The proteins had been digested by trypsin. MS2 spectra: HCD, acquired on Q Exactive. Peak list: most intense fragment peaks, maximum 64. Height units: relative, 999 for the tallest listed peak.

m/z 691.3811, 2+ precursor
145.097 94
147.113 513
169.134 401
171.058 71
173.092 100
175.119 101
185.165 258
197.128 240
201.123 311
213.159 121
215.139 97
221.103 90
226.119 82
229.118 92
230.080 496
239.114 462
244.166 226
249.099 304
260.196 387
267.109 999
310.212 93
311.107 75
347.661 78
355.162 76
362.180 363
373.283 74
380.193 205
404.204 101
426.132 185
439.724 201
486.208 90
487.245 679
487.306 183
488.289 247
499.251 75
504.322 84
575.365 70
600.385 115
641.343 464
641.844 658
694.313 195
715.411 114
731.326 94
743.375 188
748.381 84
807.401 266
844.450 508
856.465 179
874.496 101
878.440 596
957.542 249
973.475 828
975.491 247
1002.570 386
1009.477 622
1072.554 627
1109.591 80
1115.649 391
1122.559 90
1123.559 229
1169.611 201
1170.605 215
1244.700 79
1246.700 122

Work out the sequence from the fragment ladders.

Precursor m/z = 691.3811, charge = 2+, neutral mass = 1380.748 Da.

y series, read from the C-terminus, beginning at water plus a proton (19.018):
y1 147.113: +128.095 = K
y2 260.196: +113.083 = L/I
y3 373.283: +113.087 = L/I
y4 504.322: +131.039 = M
y5 575.365: +71.043 = A
y 874.496: +299.131 = a gap that this step does not resolve
y 1002.570: +128.074 = possibly Q, or A + G (order not shown)
y 1115.649: +113.079 = L/I
y 1244.700: +129.051 = E
The whole peptide (MH+) lies 137.05 above the last y ion, matching H

The b-ion series, read from the N-terminus, with a start of 1.007 (one proton):
b2 267.109: +266.102 = possibly E + H (order not shown)
b3 380.193: +113.084 = L/I
b 694.313: +314.120 = possibly Q + W (order not shown)
b 807.401: +113.088 = L/I
b 878.440: +71.039 = A
b 1009.477: +131.037 = M
b 1122.559: +113.082 = L/I
Spacing between the final b ion and MH+ minus water: 241.19 = possibly K + L/I (order not shown)

Given the precursor mass, the b ion at 694.313 and the y ion at 874.496 break bonds that are 186.05 apart: possibly A + D, or E + G (order not shown)

Reading, N- to C-terminus: HEL[128.074 Da][186.05 Da]LAMLLK (unresolved stretches are given as masses). L stands for leucine or isoleucine, which have the same mass.

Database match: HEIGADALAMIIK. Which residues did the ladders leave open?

The gap of 128.074 is GA, calculated 128.059.
The gap of 186.05 is DA, calculated 186.064.
Peptide mass: 1380.744 Da (calculated).

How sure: very high, 99%
Annotation:
147.113 y1
260.196 y2
373.283 y3
504.322 y4
575.365 y5
874.496 y8
1002.570 y10
1115.649 y11
1244.700 y12
267.109 b2
380.193 b3
694.313 b7
347.661 b7 2+
807.401 b8
404.204 b8 2+
878.440 b9
439.724 b9 2+
1009.477 b10
1122.559 b11
249.099 b2-H2O
362.180 b3-H2O
239.114 a2